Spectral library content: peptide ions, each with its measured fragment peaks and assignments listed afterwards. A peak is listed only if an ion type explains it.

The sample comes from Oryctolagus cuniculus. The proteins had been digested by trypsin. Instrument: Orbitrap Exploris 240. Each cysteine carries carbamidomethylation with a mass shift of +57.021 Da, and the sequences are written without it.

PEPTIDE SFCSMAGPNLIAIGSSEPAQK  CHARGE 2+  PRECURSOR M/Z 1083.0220
120.081 40 imm F
129.102 16 y1-18
133.043 35 imm C(cam)
147.113 14 y1
207.114 19 a2
235.109 21 b2
248.070 10 internal CS
258.147 12 y2-17
275.173 11 y2
297.157 16 internal PAQ
325.188 15 internal PNL
379.112 10 internal CSM
395.138 13 b3
443.261 100 y4
464.164 9 b4-18
659.338 15 y6
746.368 19 y7
803.391 92 y8
916.472 43 y9
987.511 63 y10
1065.460 13 b10
1100.601 27 y11
1424.777 29 y14
1481.794 46 y15
1552.852 18 y16
Chance of being right: 0.99

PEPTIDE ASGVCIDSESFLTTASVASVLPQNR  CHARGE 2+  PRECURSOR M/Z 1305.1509
120.081 3 imm F
133.043 6 imm C(cam)
175.120 10 y1
198.087 6 b3-18
216.099 3 b3
226.120 4 internal PQ
246.128 8 internal CI-28
274.124 6 internal CI
287.171 10 a4
289.163 4 y2
315.165 7 b4
317.129 5 internal GVC
389.149 14 internal CID
417.222 3 y3
447.202 4 a5
475.199 8 b5
497.248 11 y4-17
514.273 100 y4
560.290 5 a6
570.273 3 b6-18
588.286 6 b6
610.334 4 y5-17
627.358 44 y5
703.301 6 b7
726.430 7 y6
772.336 3 b8-18
790.337 3 b8
813.460 25 y7
884.497 35 y8
919.390 3 b9
983.567 11 y9
988.415 4 b10-18
1006.431 3 b10
1070.599 28 y10
1135.473 4 b11-18
1141.635 23 y11
1242.686 29 y12
1343.731 44 y13
1456.813 28 y14
1603.874 13 y15
1690.928 19 y16
1819.969 5 y17
1906.973 7 y18
2022.048 11 y19
2135.094 3 y20
Chance of being right: 0.99